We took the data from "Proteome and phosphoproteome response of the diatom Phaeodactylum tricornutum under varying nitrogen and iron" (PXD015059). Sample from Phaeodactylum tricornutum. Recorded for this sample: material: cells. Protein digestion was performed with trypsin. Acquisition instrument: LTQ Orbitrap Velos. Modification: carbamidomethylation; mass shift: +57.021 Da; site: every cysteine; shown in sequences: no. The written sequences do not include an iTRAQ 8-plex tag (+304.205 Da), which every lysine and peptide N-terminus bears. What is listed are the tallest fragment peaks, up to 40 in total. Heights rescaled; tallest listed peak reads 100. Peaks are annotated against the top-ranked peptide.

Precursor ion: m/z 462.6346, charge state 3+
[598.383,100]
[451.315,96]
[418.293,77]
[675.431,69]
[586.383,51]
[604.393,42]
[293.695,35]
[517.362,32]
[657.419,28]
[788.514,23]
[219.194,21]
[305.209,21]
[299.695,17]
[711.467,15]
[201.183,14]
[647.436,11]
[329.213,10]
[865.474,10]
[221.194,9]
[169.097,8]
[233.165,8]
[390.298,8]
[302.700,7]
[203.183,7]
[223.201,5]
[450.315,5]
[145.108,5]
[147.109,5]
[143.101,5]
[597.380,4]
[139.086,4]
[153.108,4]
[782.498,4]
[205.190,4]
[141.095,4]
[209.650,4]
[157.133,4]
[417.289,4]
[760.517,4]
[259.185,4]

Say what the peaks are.
| m/z | ion |
|---|---|
| 451.32 | y1 +K |
| 598.38 | y2 +F |
| 299.70 | y2^2 |
| 711.47 | y3 +L |
| 782.50 | y4 +A |
| 418.29 | b1 +I |
| 517.36 | b2 +V |
| 604.39 | b3 +S |
| 675.43 | b4 +A |
| 788.51 | b5 +L |
| 586.38 | b3-18 |
| 657.42 | b4-18 |
| 390.30 | a1 |
| 647.44 | a4 |
| 760.52 | a5 |
| 305.21 | whole tag |

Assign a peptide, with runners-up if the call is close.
{"IVSALFK": "99%"}

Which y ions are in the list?
y1, y2, y3 and y4.

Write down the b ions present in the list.
b1, b2, b3, b4 and b5.

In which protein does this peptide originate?
Uncharacterized protein (PHATRDRAFT_37959, B7G4J1), residues 137 to 143.

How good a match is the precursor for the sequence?
m/z (calc) = 462.6374; error = -6.0 ppm.